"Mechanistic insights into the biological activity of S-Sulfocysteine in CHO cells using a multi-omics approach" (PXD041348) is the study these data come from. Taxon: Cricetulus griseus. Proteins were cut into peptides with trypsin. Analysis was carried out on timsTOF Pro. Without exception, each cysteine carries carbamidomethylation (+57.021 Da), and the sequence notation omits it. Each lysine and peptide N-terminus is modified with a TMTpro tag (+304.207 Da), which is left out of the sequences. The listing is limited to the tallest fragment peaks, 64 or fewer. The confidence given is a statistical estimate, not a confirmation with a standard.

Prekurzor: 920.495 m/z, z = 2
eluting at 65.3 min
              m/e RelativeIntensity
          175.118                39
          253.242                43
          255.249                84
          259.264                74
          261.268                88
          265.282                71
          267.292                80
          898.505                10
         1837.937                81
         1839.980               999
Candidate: ASSQTEILSTQSQR
Match probability: 60%
Ions assigned: 175.118: y1, 1839.980: prec